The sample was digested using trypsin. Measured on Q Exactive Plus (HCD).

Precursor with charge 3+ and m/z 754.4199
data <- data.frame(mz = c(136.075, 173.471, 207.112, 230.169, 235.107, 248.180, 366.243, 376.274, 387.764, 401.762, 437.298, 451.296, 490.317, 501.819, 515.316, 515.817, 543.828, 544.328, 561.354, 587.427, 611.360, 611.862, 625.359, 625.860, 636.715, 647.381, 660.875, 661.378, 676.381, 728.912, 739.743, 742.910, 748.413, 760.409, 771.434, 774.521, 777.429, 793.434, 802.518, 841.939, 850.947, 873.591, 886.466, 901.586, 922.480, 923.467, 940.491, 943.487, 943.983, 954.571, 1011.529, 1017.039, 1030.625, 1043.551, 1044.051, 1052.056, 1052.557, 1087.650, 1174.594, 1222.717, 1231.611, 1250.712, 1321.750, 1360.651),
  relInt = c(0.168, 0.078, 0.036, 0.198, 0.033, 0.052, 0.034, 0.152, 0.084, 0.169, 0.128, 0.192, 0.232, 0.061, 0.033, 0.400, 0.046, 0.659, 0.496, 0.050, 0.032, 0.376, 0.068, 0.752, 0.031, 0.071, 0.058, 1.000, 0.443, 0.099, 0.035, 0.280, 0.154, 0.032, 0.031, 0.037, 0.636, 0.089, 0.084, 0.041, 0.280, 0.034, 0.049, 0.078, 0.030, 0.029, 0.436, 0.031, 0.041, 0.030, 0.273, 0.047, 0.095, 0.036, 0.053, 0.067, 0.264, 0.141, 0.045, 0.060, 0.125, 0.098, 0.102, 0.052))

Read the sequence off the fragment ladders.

In neutral form, the 3+ precursor at m/z 754.4199 has a mass of 2260.238 Da.

y series from the C-terminal end, starting value H2O + H+ (19.018):
y1 376.274: +357.256 = K(+229.16)
y2 490.317: +114.043 = N
y3 561.354: +71.037 = A
y4 676.381: +115.027 = D
y5 777.429: +101.048 = T
y6 940.491: +163.062 = Y
y7 1011.529: +71.038 = A
y8 1174.594: +163.065 = Y
y9 1231.611: +57.017 = G
y10 1360.651: +129.040 = E
Gap between the last y ion and the whole peptide (MH+): 900.59 = a gap, not read here

b ladder from the N-terminus, baseline proton = 1.007:
b1 587.427: +586.420 = K(+229.16) with the terminal +229.16
b(n) 802.518: +215.091 = a gap, perhaps N + T, or Q + S
b(n) 901.586: +99.068 = V
b(n) 1030.625: +129.039 = E
b(n) 1087.650: +57.025 = G
b(n) 1250.712: +163.062 = Y
b(n) 1321.750: +71.038 = A

Combined: [TMT6plex]-K[TMT6plex][215.091]VEGYAYTDANK[TMT6plex]. These steps give only the mass of each gap.

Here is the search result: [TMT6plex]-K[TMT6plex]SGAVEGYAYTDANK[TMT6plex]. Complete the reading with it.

Gap 215.091 -> SGA (215.091)
Total: 2260.231 Da calculated, 2260.238 Da from the precursor.

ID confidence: 0.90
Assigned peaks: 376.274 [y1 +K[TMT6plex]], 490.317 [y2 +N], 561.354 [y3 +A], 676.381 [y4 +D], 777.429 [y5 +T], 940.491 [y6 +Y], 1011.529 [y7 +A], 1174.594 [y8 +Y], 1231.611 [y9 +G], 1360.651 [y10 +E], 587.427 [b1 +[TMT6plex]-K[TMT6plex]], 366.243 [b3^2 +SG], 802.518 [b4 +A], 401.762 [b4^2], 901.586 [b5 +V], 451.296 [b5^2], 1030.625 [b6 +E], 515.817 [b6^2], 1087.650 [b7 +G], 544.328 [b7^2], 1250.712 [b8 +Y], 625.860 [b8^2], 1321.750 [b9 +A], 661.378 [b9^2], 742.910 [b10^2 +Y], 793.434 [b11^2 +T], 850.947 [b12^2 +D], 886.466 [b13^2 +A], 943.487 [b14^2 +N], 760.409 [y5-NH3], 922.480 [y6-H2O], 923.467 [y6-NH3], 841.939 [b12-H2O^2], 774.521 [a4], 873.591 [a5], 1222.717 [a8], 748.413 [precursor-H2O^3], 207.112 [internal-YA-CO], 235.107 [internal-YA], 136.075 [immonium Y], 230.169 [cleaved tag], 943.983 [b14^2 iso1]